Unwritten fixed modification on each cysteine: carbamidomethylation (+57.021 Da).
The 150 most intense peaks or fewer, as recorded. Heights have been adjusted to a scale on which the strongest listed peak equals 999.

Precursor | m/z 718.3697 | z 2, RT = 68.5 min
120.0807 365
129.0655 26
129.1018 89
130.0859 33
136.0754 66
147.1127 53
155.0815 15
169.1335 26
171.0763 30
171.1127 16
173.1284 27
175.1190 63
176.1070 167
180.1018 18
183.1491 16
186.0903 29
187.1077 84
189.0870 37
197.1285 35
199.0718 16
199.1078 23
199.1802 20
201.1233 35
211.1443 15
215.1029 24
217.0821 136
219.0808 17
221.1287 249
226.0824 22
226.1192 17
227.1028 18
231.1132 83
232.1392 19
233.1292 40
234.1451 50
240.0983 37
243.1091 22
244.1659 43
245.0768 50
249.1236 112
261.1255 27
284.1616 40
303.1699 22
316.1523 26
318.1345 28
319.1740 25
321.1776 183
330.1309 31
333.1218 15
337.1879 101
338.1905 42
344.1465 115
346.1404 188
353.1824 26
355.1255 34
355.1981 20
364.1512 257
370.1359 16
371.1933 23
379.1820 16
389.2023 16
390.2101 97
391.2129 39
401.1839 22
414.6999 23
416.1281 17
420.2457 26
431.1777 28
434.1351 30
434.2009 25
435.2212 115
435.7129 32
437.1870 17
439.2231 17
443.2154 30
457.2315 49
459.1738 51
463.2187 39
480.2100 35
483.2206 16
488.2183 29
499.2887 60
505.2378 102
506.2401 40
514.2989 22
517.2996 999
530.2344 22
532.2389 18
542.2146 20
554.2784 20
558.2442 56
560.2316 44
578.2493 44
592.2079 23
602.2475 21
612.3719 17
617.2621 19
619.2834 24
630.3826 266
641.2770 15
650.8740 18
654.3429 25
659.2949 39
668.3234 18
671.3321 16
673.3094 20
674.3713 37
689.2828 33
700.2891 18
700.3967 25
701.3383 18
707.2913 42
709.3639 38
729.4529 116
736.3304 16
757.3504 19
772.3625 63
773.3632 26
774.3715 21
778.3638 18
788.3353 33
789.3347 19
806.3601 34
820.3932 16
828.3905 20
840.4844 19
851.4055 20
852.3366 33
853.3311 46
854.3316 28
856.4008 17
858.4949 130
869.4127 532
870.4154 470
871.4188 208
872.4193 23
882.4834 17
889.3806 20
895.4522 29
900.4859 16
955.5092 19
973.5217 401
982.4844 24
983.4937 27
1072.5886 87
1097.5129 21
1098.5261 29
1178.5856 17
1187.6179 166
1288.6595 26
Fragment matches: 147.1127 -> y1; 234.1451 -> y2; 321.1776 -> y3; 420.2457 -> y4; 517.2996 -> y5; 630.3826 -> y6; 729.4529 -> y7; 858.4949 -> y8; 973.5217 -> y9; 1072.5886 -> y10; 1187.6179 -> y11; 1288.6595 -> y12; 249.1236 -> b2; 364.1512 -> b3; 463.2187 -> b4; 578.2493 -> b5; 707.2913 -> b6; 806.3601 -> b7; 129.1018 -> y1-H2O; 130.0859 -> y1-NH3; 303.1699 -> y3-H2O; 499.2887 -> y5-H2O; 612.3719 -> y6-H2O; 840.4844 -> y8-H2O; 955.5092 -> y9-H2O; 231.1132 -> b2-H2O; 346.1404 -> b3-H2O; 560.2316 -> b5-H2O; 689.2828 -> b6-H2O; 221.1287 -> a2; 435.2212 -> a4; 778.3638 -> a7; 709.3639 -> precursor-H2O²⁺; 169.1335 -> int(PV-CO); 183.1491 -> int(IP-CO); 187.1077 -> int(VS); 189.0870 -> int(TD-CO); 197.1285 -> int(PV); 199.0718 -> int(TD-H2O); 211.1443 -> int(IP); 215.1029 -> int(DV); 217.0821 -> int(TD); 245.0768 -> int(DE); 284.1616 -> int(PVS); 316.1523 -> int(TDV); 330.1309 -> int(DVD); 344.1465 -> int(VDE); 371.1933 -> int(PVSS); 431.1777 -> int(TDVD); 443.2154 -> int(VDEV); 457.2315 -> int(DEVI); 459.1738 -> int(DVDE); 120.0807 -> immonium F
Top candidate: FTDVDEVIPVSSK [almost certain, 99%]
Modifications: none; Chemical formula: C64H102N14O23; Calculated monoisotopic mass: 1434.7242 Da; Backbone bonds with an ion: 12 of 12; Protein match: GTP-binding protein Era (KIW84_042875, A0A9D5AT57)

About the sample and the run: Species sampled: Lathyrus oleraceus. Enzyme used for proteolysis: trypsin. Instrument for these spectra: Orbitrap Eclipse.